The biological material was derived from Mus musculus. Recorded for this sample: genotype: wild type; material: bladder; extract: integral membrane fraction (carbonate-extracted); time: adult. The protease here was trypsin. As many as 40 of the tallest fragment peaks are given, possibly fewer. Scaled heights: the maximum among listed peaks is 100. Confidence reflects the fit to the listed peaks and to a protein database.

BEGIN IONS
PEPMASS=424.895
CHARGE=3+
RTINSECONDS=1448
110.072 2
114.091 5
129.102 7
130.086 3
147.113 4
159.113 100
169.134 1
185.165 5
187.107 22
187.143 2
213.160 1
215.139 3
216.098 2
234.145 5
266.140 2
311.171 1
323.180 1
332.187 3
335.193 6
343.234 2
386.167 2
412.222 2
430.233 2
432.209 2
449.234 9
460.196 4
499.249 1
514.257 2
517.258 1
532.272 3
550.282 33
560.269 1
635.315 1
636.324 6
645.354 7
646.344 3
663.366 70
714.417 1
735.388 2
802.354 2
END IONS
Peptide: MRGDVGGEKPVK
Certainty: good
Chemical formula: C53H93N17O17S; Monoisotopic mass: 1271.6656 Da; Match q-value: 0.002; Source protein: Synemin (Synm, Q70IV5); Neutral mass: 1271.663 Da; Order taken from the database: M1-D4, G6-E8
What each peak is: y1-H2O 129.102; y1-NH3 130.086; y1 147.113; y3 343.234; b4 460.196; b10++ 514.257; y7 714.417; b8 802.354